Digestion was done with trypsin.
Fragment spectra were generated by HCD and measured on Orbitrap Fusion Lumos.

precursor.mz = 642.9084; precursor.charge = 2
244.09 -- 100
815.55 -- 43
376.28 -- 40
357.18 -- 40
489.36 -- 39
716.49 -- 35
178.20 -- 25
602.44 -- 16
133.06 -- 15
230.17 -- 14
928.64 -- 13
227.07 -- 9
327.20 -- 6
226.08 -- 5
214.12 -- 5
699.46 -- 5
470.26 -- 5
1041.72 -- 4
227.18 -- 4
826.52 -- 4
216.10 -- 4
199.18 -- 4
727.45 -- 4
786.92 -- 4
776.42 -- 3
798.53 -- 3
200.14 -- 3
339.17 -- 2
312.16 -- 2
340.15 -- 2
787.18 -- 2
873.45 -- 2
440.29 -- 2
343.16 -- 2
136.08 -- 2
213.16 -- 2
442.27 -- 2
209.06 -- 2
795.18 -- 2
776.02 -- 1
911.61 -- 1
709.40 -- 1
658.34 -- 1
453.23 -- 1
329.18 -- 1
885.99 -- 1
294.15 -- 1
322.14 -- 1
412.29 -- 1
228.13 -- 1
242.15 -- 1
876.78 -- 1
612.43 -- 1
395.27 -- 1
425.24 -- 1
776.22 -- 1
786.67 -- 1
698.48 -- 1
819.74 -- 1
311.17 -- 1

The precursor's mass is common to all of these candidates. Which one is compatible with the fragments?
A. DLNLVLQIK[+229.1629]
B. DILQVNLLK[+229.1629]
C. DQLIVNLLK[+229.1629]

C, peptide DQLIVNLLK[+229.1629].

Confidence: 99%
Labelled peaks:
376.28 → y1
489.36 → y2
602.44 → y3
716.49 → y4
815.55 → y5
928.64 → y6
1041.72 → y7
244.09 → b2
357.18 → b3
470.26 → b4
698.48 → y4-18
699.46 → y4-17
798.53 → y5-17
911.61 → y6-17
226.08 → b2-18
227.07 → b2-17
339.17 → b3-18
340.15 → b3-17
453.23 → b4-17
216.10 → a2
329.18 → a3
442.27 → a4
199.18 → int(LI-28)
200.14 → int(NL-28)
213.16 → int(IV)
214.12 → int(VN)
227.18 → int(LI)
228.13 → int(NL)
242.15 → int(QL)
327.20 → int(IVN)
440.29 → int(LIVN)
230.17 → whole tag